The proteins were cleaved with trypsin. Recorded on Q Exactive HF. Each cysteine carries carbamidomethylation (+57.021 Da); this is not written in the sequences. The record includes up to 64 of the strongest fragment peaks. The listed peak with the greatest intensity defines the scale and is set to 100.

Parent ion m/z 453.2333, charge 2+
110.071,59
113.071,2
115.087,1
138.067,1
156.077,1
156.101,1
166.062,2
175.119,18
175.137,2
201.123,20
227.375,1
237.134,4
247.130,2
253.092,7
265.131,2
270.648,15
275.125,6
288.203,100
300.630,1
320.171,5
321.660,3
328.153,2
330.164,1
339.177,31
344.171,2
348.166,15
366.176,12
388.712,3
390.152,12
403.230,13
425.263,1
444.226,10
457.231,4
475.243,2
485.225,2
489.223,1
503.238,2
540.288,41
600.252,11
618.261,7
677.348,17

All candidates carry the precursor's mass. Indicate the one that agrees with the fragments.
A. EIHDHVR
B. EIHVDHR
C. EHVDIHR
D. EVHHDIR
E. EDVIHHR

The peptide is EVHHDIR (D). How many b and y ions does each candidate match? 3 for A, 3 for B, 6 for C, 11 for D and 4 for E.

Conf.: 0.99
Assignments: 110.07 [Imm-H]; 175.12 [y1]; 201.12 [a2]; 237.13 [int VH]; 247.13 [int HH-28]; 253.09 [int HD]; 270.65 [y4^2]; 275.13 [int HH]; 288.20 [y2]; 300.63 [b5-18^2]; 339.18 [y5^2]; 348.17 [b3-18]; 366.18 [b3]; 388.71 [y6^2]; 390.15 [int HHD]; 403.23 [y3]; 444.23 [precursor-18^2]; 475.24 [a4]; 485.23 [b4-18]; 489.22 [int VHHD]; 503.24 [b4]; 540.29 [y4]; 600.25 [b5-18]; 618.26 [b5]; 677.35 [y5]